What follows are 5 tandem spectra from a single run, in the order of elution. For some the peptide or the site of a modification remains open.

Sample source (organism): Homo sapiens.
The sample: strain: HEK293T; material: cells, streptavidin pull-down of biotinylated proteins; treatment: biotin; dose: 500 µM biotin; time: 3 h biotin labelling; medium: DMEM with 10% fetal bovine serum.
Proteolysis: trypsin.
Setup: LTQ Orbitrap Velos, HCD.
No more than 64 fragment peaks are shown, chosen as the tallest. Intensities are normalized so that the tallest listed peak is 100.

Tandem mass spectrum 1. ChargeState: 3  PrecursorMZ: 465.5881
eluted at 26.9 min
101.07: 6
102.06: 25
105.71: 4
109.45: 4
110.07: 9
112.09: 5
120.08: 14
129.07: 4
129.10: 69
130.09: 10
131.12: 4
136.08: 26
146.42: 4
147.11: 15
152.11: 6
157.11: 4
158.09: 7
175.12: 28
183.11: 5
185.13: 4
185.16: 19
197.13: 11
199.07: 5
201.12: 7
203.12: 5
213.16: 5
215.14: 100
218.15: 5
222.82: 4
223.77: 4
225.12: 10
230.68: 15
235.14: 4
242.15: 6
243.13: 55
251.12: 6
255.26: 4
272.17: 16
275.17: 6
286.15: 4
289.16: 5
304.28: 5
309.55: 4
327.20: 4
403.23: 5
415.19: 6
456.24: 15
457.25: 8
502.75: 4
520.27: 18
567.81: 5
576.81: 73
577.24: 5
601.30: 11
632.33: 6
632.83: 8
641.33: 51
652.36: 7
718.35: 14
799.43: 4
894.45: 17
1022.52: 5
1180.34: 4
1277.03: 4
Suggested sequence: LELQGPRGSPNAR
Match probability: 99%
Other possibilities: none
Mods: none
Precursor error: -0.1 ppm
Ion assignments: 101.07 [Q immonium]; 102.06 [E immonium]; 112.09 [R-NH3 immonium]; 157.11 [y1-H2O+]; 158.09 [y1-NH3+]; 175.12 [y1+]; 215.14 [a2+]; 225.12 [b2-H2O+]; 242.15 [LQ internal]; 243.13 [b2+]; 456.24 [y9++]; 457.25 [y4+]; 520.27 [y10++]; 567.81 [y11-H2O++]; 576.81 [y11++]; 601.30 [y6+]; 632.33 [y12-H2O++]; 632.83 [y12-NH3++]; 641.33 [y12++]; 894.45 [y9-NH3+]; 1022.52 [y10-NH3+]

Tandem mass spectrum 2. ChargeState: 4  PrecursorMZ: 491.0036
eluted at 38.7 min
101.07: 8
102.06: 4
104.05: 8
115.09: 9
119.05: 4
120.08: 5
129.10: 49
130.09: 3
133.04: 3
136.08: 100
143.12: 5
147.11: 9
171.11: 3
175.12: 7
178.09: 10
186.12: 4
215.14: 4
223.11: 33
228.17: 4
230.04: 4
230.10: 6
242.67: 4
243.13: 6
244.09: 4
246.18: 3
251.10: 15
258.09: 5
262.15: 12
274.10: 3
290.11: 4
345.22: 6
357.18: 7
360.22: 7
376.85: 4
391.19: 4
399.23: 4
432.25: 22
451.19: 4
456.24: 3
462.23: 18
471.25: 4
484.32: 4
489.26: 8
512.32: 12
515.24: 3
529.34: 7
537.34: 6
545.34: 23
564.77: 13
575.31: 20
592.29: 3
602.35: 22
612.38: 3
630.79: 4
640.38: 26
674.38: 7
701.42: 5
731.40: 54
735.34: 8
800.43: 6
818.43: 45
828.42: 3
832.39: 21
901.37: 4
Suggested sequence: VKAFDRHC[Carbamidomethyl]NMVLENVK at M+1
Match probability: 90%
Other possibilities: none
Mods: carbamidomethylation on C8
Ion assignments: 102.06 [E immonium]; 104.05 [M immonium]; 120.08 [F immonium]; 129.10 [y1-H2O+]; 130.09 [y1-NH3+]; 133.04 [C(cam) immonium]; 147.11 [y1+]; 228.17 [b2+]; 246.18 [y2+]; 360.22 [y3+]; 376.85 [b9+++]; 471.25 [y4-H2O+]; 489.26 [y4+]; 564.77 [b9++]; 602.35 [y5+]; 701.42 [y6+]

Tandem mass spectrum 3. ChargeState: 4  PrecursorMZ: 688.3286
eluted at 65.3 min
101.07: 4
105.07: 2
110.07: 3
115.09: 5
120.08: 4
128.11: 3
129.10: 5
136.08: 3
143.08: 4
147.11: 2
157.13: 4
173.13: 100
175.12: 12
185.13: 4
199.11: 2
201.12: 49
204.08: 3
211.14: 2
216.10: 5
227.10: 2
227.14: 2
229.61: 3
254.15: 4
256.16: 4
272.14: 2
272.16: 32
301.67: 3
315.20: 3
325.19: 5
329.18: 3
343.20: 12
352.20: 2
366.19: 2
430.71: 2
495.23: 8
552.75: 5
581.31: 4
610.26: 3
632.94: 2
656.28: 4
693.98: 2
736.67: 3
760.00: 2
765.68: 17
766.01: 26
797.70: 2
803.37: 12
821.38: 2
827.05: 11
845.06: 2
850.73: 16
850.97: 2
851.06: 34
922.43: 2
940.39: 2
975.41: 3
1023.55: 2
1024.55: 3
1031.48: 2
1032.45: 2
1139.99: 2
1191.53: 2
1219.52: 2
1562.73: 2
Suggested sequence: SLAALSQIAYQRNDDDEEEAARER
Match probability: 99%
Other possibilities: none
Mods: none
Precursor error: -1.8 ppm
Ion assignments: 101.07 [Q immonium]; 115.09 [AA-CO internal]; 136.08 [Y immonium]; 143.08 [AA internal]; 157.13 [LA-CO internal]; 173.13 [a2+]; 175.12 [y1+]; 185.13 [LA internal]; 201.12 [b2+]; 216.10 [SQ internal]; 254.15 [b3-H2O+]; 256.16 [LAA internal]; 272.16 [b3+]; 301.67 [y5++]; 315.20 [a4+]; 325.19 [b4-H2O+]; 329.18 [LSQ internal]; 343.20 [b4+]; 366.19 [y6++]; 430.71 [y7++]; 495.23 [y8++]; 552.75 [y9++]; 610.26 [y10++]; 656.28 [y16+++]; 693.98 [y17+++]; 736.67 [y18+++]; 765.68 [y19+++]; 766.01 [y19+++ M+1]; 803.37 [y20+++]; 827.05 [y21+++]; 850.73 [y22+++]; 851.06 [y22+++ M+1]; 975.41 [y16-NH3++]; 1219.52 [y10+]

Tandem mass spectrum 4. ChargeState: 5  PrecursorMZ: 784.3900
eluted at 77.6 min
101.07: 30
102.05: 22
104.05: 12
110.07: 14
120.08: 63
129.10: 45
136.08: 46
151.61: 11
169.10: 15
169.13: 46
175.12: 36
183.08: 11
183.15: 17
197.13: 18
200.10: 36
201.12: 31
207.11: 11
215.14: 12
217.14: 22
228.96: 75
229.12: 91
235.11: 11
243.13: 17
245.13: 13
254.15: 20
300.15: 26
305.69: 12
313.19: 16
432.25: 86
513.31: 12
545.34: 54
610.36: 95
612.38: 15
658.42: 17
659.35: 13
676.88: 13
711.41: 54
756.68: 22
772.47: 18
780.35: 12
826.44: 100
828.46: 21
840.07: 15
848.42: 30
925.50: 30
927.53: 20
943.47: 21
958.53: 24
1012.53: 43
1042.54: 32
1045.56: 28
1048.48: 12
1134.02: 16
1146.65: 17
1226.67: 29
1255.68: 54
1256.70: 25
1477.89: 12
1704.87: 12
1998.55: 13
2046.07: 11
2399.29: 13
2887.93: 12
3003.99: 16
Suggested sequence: LDAPVDYFYRPETQHREGYNNPPISGENLIGLSR
Match probability: 90%
Other possibilities: none
Mods: none
Precursor error: +0.1 ppm
Ion assignments: 101.07 [Q immonium]; 102.05 [E immonium]; 110.07 [H immonium]; 120.08 [F immonium]; 136.08 [Y immonium]; 175.12 [y1+]; 201.12 [a2+]; 229.12 [b2+]; 300.15 [b3+]; 432.25 [y4+]; 545.34 [y5+]; 658.42 [y6+]; 676.88 [y13++]; 772.47 [y7+]; 958.53 [y9+]; 1045.56 [y10+]; 1255.68 [y12+]

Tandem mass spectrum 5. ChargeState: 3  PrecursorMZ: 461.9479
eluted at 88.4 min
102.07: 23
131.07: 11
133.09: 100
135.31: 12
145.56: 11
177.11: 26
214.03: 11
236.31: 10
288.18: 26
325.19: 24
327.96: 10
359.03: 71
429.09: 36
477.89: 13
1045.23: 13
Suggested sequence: GPAVLATKAAAGTKK
Match probability: 60%
Other possibilities: none
Ion assignments: 288.18 [y6++]; 325.19 [b4+]